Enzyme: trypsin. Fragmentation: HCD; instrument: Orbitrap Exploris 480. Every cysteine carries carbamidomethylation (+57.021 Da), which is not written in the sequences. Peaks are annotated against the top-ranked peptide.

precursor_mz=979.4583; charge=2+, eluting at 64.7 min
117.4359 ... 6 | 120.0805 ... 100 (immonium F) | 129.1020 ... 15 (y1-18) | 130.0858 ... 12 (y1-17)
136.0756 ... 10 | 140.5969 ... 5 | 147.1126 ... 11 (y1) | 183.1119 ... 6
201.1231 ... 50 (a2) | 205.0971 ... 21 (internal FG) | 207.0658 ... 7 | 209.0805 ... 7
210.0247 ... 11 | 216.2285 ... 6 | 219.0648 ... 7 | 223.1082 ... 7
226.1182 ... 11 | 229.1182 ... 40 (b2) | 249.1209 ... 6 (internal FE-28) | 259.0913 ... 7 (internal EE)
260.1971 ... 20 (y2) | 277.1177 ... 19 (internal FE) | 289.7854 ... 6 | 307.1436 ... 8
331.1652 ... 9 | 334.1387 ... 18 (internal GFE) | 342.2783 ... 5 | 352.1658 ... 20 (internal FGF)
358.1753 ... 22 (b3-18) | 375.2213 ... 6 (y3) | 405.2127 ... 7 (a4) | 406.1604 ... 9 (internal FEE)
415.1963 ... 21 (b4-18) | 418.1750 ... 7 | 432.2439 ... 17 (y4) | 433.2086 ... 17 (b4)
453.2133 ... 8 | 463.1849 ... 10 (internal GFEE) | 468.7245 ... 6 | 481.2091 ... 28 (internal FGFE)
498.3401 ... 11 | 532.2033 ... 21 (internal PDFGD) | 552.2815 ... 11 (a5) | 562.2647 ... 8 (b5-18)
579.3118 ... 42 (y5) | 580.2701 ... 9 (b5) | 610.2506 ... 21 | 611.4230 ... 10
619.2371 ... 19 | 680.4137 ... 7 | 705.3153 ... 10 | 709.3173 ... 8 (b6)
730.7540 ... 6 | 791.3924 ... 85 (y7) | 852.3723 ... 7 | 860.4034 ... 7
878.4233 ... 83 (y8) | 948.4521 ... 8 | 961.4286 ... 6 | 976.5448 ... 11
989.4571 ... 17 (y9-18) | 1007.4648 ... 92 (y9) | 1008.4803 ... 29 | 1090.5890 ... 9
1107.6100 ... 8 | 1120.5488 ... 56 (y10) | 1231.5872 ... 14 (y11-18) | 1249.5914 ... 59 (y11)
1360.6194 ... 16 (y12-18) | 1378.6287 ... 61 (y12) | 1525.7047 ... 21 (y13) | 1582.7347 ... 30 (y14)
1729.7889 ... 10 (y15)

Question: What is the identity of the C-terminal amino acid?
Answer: It is lysine (K).

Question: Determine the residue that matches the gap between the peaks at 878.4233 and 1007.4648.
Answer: The gap comes to 129.0415. The residue that fits is glutamate (E), residue mass 129.0426.

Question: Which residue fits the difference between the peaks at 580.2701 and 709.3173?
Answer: The match is glutamate (E): gap 129.0472, residue mass 129.0426.

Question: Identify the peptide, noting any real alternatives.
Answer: EVFGFEEIESPDFGDLK
Confidence in the match: confident
Also possible: none in contention